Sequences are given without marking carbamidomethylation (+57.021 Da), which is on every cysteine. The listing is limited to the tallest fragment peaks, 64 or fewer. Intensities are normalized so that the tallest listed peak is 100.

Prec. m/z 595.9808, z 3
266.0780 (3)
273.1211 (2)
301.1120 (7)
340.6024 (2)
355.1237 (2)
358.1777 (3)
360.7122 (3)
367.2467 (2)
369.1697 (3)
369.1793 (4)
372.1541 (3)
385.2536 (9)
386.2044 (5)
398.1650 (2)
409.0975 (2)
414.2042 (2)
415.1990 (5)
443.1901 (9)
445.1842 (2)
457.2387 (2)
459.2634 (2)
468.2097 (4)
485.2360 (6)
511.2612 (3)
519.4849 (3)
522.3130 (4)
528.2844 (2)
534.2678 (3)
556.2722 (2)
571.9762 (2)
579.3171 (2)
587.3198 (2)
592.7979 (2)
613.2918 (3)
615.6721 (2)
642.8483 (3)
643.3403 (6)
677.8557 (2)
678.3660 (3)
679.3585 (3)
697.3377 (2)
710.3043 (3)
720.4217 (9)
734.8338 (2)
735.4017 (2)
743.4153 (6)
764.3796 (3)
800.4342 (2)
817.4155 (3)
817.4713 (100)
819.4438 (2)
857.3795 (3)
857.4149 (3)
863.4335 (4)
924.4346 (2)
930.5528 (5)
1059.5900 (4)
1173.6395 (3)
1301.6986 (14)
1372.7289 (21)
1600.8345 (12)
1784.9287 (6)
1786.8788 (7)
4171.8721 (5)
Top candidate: ANDIAQNELPPTHPIR - 0.99
Modifications: none; Theoretical neutral mass: 1784.9169 Da; Precursor error: +2.0 ppm; Cleavages seen: 11 of 15; Observed mass: 1784.921 Da; Order not shown by the fragments: A1-N2, P11-T12, P14-R16
Ion assignments:
266.0780 (3) unassigned
273.1211 (2) a3
301.1120 (7) b3
340.6024 (2) unassigned
355.1237 (2) unassigned
358.1777 (3) unassigned
360.7122 (3) y6(2+)
367.2467 (2) y3-18
369.1697 (3) unassigned
369.1793 (4) unassigned
372.1541 (3) internal-QNE
385.2536 (9) y3
386.2044 (5) a4
398.1650 (2) unassigned
409.0975 (2) unassigned
414.2042 (2) b4
415.1990 (5) unassigned
443.1901 (9) internal-AQNE
445.1842 (2) unassigned
457.2387 (2) a5
459.2634 (2) unassigned
468.2097 (4) b5-17
485.2360 (6) b5
511.2612 (3) unassigned
519.4849 (3) unassigned
522.3130 (4) y4
528.2844 (2) unassigned
534.2678 (3) unassigned
556.2722 (2) unassigned
571.9762 (2) unassigned
579.3171 (2) unassigned
587.3198 (2) y10(2+)
592.7979 (2) unassigned
613.2918 (3) b6
615.6721 (2) unassigned
642.8483 (3) y11-17(2+)
643.3403 (6) unassigned
677.8557 (2) y12-18(2+)
678.3660 (3) y12-17(2+)
679.3585 (3) unassigned
697.3377 (2) unassigned
710.3043 (3) b7-17
720.4217 (9) y6
734.8338 (2) unassigned
735.4017 (2) unassigned
743.4153 (6) y13(2+)
764.3796 (3) unassigned
800.4342 (2) y7-17
817.4155 (3) unassigned
817.4713 (100) y7
819.4438 (2) unassigned
857.3795 (3) unassigned
857.4149 (3) unassigned
863.4335 (4) unassigned
924.4346 (2) unassigned
930.5528 (5) y8
1059.5900 (4) y9
1173.6395 (3) y10
1301.6986 (14) y11
1372.7289 (21) y12
1600.8345 (12) y14
1784.9287 (6) unassigned
1786.8788 (7) unassigned
4171.8721 (5) unassigned

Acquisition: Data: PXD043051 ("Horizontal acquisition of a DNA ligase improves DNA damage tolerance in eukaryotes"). The sample originates from Adineta vaga. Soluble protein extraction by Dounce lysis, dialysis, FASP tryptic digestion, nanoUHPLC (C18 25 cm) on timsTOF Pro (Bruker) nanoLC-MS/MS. Conditions of this sample: material: whole animal soluble protein extract. The proteins had been digested by trypsin. Spectra were acquired on timsTOF Pro.